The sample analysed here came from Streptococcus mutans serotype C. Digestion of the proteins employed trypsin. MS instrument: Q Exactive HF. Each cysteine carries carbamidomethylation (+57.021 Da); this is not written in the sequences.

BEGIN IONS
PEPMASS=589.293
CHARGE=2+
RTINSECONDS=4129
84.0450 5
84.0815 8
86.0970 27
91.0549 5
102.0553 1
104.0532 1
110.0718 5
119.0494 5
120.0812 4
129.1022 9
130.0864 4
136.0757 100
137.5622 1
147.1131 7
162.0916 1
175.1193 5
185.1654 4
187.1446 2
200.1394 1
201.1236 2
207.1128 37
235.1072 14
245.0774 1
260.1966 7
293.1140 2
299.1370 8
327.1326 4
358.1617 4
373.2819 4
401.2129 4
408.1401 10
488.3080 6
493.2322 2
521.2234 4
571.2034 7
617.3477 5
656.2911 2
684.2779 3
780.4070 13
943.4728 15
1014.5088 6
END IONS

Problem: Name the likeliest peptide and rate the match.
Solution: YAYYEDILK
Assignment confidence: 0.99

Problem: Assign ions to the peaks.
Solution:
147.1131 → y1
260.1966 → y2
373.2819 → y3
488.3080 → y4
617.3477 → y5
780.4070 → y6
943.4728 → y7
1014.5088 → y8
235.1072 → b2
129.1022 → y1-H2O
130.0864 → y1-NH3
207.1128 → a2
245.0774 → internal ED
293.1140 → internal YE
299.1370 → internal YY-CO
327.1326 → internal YY
358.1617 → internal EDI
408.1401 → internal YED
521.2234 → internal YEDI
571.2034 → internal YYED
84.0450 → E-H2O immonium
84.0815 → K-NH3 immonium
86.0970 → L/I immonium
102.0553 → E immonium
136.0757 → Y immonium

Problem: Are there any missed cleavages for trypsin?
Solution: Missed sites: 0.

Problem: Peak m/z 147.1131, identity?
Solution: m/z 147.1131: y1, the last residue (K), charge 1+.